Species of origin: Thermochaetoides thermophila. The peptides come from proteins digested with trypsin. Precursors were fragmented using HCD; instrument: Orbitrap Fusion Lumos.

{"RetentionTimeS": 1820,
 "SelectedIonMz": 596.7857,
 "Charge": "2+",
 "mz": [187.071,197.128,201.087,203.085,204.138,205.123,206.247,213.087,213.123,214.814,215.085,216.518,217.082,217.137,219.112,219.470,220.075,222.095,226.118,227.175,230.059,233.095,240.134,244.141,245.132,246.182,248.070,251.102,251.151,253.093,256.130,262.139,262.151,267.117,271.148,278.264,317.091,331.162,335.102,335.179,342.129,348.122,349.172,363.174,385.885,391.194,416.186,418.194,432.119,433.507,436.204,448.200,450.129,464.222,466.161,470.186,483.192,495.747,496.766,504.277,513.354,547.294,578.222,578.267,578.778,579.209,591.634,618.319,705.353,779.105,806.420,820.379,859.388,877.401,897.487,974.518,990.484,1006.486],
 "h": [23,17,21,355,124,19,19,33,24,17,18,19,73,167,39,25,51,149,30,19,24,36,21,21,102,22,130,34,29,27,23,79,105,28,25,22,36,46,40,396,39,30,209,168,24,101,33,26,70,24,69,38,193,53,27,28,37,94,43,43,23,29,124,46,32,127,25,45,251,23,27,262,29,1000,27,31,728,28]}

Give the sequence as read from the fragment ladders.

In neutral form, the 2+ precursor at m/z 596.7857 has a mass of 1191.557 Da.

y ladder (C-terminus first), start = water + proton (19.018):
y2 262.151: +243.133 = possibly D + K, or R + S
y3 391.194: +129.043 = E
y4 504.277: +113.083 = L/I
y5 618.319: +114.042 = N
y6 705.353: +87.034 = S
y7 820.379: +115.026 = D
y8 877.401: +57.022 = G
y9 990.484: +113.083 = L/I
MH+ - last y ion: 202.08 = possibly A + M, or T + T

Sequence with mass gaps: <gap 202.08>LGDSNLE<gap 243.133>. Read L as L or I.

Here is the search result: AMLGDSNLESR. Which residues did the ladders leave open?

AM weighs 202.078, for the gap of 202.08.
SR weighs 243.133, for the gap of 243.133.
The peptide's calculated mass is 1191.555 Da.

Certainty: very high
Assignments:
y2 262.151
y3 391.194
y4 504.277
y5 618.319
y6 705.353
y7 820.379
y8 877.401
y9 990.484
y9²⁺ 495.747
b2 203.085
y2-H2O 244.141
y8-H2O 859.388
int(ES) 217.082
int(ML-CO) 217.137
int(ML) 245.132